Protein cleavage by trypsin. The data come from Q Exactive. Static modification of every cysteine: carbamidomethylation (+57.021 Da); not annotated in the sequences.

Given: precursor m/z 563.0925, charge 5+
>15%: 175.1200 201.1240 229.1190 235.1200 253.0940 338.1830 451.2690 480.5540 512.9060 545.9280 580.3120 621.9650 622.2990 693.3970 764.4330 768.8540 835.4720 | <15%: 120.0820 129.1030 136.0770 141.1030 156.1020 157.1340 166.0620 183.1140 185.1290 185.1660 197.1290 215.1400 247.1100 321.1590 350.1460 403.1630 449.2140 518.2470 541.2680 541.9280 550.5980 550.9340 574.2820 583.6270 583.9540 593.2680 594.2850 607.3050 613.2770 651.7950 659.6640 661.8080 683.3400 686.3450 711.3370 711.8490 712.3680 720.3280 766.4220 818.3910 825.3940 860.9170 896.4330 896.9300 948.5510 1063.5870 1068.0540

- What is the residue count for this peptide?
  Residues: 25.

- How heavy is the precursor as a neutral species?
  The neutral mass is 2810.426 Da, from (m/z − 1.00728) × 5.

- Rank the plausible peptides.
  DIVPHDPNGQARPDHVDLAALEIYR [near certain, 99%]

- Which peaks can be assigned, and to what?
  Imm-Y (136.08), internal LA-CO (157.13), y1 (175.12), internal LA (185.13), internal VP (197.13), a2 (201.12), b2 (229.12), internal PH (235.12), internal HD (253.09), y2-NH3 (321.16), y2 (338.18), internal PHD (350.15), internal VPHD (449.21), y3 (451.27), b15+++ (550.60), b15+++ isotope (550.93), y4 (580.31), b16+++ (583.63), b17+++ (621.97), b17+++ isotope (622.30), b18+++ (659.66), b19+++ (683.34), y5 (693.40), y19+++ (712.37), y6 (764.43), b15++ (825.39), y7 (835.47), y8 (948.55), y9 (1063.59), y19++ (1068.05)

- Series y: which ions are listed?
  y1, y2, y3, y4, y5, y6, y7, y8, y9 and y19.